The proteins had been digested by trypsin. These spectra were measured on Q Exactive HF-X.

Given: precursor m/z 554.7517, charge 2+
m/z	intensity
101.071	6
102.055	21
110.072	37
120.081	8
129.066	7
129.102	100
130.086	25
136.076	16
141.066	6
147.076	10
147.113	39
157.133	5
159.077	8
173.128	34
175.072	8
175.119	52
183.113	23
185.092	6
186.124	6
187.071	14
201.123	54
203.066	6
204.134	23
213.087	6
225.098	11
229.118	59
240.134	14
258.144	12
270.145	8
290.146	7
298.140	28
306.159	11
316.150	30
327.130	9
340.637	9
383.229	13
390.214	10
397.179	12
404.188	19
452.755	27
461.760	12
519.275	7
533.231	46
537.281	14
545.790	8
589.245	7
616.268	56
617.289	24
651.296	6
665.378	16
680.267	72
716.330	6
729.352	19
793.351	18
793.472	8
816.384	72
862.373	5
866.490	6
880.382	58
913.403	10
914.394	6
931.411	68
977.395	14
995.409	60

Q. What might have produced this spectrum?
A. IDSLM[+15.9949]ENDR (99%)

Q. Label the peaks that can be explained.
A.
- y1, 175.12
- y2, 290.15
- y3, 404.19
- y4, 533.23
- y5, 680.27
- y5 2+, 340.64
- y6, 793.35
- y6 2+, 397.18
- y7, 880.38
- y8, 995.41
- b2, 229.12
- b3, 316.15
- y5-CH4SO, 616.27
- y6-CH4SO, 729.35
- y7-CH4SO, 816.38
- y7-H2O, 862.37
- y8-CH4SO, 931.41
- y8-H2O, 977.40
- b3-H2O, 298.14
- a2, 201.12
- E immonium, 102.06